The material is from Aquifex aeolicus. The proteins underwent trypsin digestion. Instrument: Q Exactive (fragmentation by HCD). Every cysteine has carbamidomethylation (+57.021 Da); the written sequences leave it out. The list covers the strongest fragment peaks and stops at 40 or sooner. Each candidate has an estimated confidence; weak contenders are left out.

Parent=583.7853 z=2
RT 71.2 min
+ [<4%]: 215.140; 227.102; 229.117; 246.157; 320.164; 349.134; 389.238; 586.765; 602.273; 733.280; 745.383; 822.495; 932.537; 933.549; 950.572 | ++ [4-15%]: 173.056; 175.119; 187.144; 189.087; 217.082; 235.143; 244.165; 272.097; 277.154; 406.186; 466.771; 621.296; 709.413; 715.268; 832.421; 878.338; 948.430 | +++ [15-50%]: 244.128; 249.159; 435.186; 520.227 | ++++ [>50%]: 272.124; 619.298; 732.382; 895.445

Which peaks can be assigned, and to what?
175.119: y1 +R, 246.157: y2 +A, 406.186: y3 +C, 520.227: y4 +N, 619.298: y5 +V, 732.382: y6 +I, 895.445: y7 +Y, 173.056: b2 +DG, 272.124: b3 +V, 435.186: b4 +Y, 602.273: y5-NH3, 244.128: a3, 249.159: YI-CO internal, 277.154: YI internal

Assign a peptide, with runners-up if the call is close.
1) DGVYIVNCAR 99%

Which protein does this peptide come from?
D-3-phosphoglycerate dehydrogenase (EYH37_02985, A0A9D1CF63), residues 225 to 234 (shared; other genes: 1).